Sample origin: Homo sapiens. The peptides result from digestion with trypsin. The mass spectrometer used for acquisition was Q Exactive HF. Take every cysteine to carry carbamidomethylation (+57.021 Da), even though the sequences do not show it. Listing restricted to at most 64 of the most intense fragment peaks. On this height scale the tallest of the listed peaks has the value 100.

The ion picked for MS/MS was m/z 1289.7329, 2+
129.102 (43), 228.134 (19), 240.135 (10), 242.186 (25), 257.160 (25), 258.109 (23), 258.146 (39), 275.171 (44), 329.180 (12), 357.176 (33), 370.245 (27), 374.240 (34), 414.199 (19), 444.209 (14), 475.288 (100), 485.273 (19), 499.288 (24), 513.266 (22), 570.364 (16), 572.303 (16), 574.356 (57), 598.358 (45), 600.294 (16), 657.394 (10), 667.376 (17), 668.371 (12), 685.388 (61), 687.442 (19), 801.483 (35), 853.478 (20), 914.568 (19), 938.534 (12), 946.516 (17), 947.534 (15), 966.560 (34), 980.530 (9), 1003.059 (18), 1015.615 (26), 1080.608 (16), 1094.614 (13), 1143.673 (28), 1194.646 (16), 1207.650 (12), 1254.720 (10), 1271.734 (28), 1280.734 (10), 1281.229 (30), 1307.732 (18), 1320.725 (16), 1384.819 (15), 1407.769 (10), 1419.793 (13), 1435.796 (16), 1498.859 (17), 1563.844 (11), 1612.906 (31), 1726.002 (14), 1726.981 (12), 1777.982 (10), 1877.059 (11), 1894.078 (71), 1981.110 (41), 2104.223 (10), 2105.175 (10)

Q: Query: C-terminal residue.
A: Lysine [K].

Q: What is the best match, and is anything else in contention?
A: LKQEVSPALNNLQQTLNIVTVQK
Estimated confidence: 99%

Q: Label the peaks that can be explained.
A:
129.102  y1-H2O
228.134  int(LN)
242.186  b2
257.160  y2-H2O
258.109  int(QE)
258.146  y2-NH3
275.171  y2
329.180  int(TLN)
357.176  int(QEV)
370.245  b3
374.240  y3
444.209  int(QEVS)
475.288  y4
485.273  int(KQEV)
499.288  b4
570.364  a5
574.356  y5
598.358  b5
657.394  a6
667.376  b6-H2O
685.388  b6
687.442  y6
801.483  y7
853.478  b8
914.568  y8
938.534  y17-H2O++
946.516  b17++
947.534  y17++
966.560  b9
1003.059  b18++
1015.615  y9
1080.608  b10
1143.673  y10
1194.646  b11
1271.734  y11
1280.734  parent-H2O++
1281.229  parent-NH3++
1307.732  b12
1384.819  y12
1435.796  b13
1498.859  y13
1563.844  b14
1612.906  y14
1777.982  b16
1877.059  y17-NH3
1894.078  y17
1981.110  y18

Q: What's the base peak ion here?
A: Ion: y4. m/z: 475.288. Corresponds to the last 4 residues (TVQK), charge 1+.

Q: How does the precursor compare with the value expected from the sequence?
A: Calc. m/z 1289.7318, error +0.9 ppm.

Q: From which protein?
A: Laminin subunit alpha-3 (LAMA3, Q16787), residues 2237 to 2259.

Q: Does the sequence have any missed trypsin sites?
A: No cut occurred after K2, so the count is 1.